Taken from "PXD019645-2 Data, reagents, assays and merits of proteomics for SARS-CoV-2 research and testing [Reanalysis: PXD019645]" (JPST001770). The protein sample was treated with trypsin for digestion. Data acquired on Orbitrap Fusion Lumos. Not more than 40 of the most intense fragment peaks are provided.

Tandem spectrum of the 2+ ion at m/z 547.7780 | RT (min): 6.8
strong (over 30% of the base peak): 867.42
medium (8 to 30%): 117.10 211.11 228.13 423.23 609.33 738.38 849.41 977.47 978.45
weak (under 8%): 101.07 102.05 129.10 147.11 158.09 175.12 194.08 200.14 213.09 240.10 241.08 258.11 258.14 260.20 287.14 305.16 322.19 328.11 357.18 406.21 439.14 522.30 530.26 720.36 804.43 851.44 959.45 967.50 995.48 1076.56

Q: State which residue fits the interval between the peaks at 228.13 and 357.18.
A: Peak-to-peak difference 129.05; matches glutamate (E), residue mass 129.04.

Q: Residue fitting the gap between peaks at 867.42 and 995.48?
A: Gap of 128.06 observed, consistent with residue mass 128.06 for glutamine (Q).

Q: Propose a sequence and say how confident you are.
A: VQEESVTFR
ID confidence: confident
Other possibilities: n/a

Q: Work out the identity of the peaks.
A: 867.42 [y7] | 977.47 [y8-H2O] | 738.38 [y6] | 609.33 [y5] | 978.45 [y8-NH3] | 228.13 [b2] | 423.23 [y3] | 211.11 [b2-NH3] | 849.41 [y7-H2O] | 995.48 [y8] | 175.12 [y1] | 522.30 [y4] | 322.19 [y2] | 200.14 [a2] | 357.18 [b3] | 720.36 [y6-H2O] | 258.11 [QE internal] | 406.21 [y3-NH3] | 305.16 [y2-NH3] | 102.05 [Imm-E] | 158.09 [y1-NH3] | 240.10 [QE-H2O internal] | 101.07 [Imm-Q]

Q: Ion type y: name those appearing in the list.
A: y1, y2, y3, y4, y5, y6, y7 and y8.

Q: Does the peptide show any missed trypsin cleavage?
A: No missed cleavages.